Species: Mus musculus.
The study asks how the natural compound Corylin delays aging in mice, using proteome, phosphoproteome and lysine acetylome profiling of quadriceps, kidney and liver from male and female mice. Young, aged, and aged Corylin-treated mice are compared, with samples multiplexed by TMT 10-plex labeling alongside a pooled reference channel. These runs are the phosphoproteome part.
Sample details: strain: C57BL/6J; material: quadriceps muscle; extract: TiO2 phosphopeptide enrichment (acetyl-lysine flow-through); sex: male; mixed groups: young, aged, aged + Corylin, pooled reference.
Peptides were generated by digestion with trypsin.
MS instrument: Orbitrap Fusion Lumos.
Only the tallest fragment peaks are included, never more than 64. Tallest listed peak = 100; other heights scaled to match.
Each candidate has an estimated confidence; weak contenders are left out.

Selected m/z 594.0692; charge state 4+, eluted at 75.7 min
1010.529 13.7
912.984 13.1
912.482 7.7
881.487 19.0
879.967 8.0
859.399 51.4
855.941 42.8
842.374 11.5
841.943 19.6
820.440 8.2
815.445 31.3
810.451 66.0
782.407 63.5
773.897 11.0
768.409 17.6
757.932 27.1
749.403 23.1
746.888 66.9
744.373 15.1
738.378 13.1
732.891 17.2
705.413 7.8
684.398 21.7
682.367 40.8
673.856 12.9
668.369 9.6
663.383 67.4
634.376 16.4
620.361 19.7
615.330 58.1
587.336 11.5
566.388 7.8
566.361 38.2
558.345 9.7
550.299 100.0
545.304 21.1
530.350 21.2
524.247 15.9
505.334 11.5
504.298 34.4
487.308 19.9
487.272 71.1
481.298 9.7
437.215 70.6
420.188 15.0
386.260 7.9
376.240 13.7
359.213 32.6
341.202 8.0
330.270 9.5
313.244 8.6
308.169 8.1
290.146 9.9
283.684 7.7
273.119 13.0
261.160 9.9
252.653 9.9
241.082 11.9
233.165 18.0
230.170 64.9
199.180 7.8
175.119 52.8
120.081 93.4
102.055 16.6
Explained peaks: {"175.119": "y1", "290.146": "y2", "437.215": "y3", "550.299": "y4", "663.383": "y5", "810.451": "y6", "881.487": "y7", "1010.529": "y8", "684.398": "y9(2+)", "757.932": "y10(2+)", "815.445": "y11(2+)", "879.967": "y12(2+)", "359.213": "b1", "487.272": "b2", "615.330": "b3", "744.373": "b4", "859.399": "b5", "682.367": "b7(2+)", "746.888": "b8(2+)", "782.407": "b9(2+)", "855.941": "b10(2+)", "912.482": "b11(2+)", "273.119": "y2-NH3", "420.188": "y3-NH3", "842.374": "b5-NH3", "673.856": "b7-NH3(2+)", "738.378": "b8-NH3(2+)", "773.897": "b9-NH3(2+)", "587.336": "a3", "233.165": "internal FL-CO", "261.160": "internal FL", "487.308": "internal K[+229.1629]E", "505.334": "internal FK[+229.1629]", "558.345": "internal K[+229.1629]EA", "620.361": "internal DFK[+229.1629]", "634.376": "internal FK[+229.1629]E", "705.413": "internal FK[+229.1629]EA", "749.403": "internal EDFK[+229.1629]", "102.055": "imm(E)", "120.081": "imm(F)", "230.170": "tag ion", "912.984": "b11(2+)+i"}
Proposed sequence: [+229.1629]-EQQEDFK[+229.1629]EAFLLFDR [confident]
Precursor error: +2.5 ppm
Stretches of unproven order: none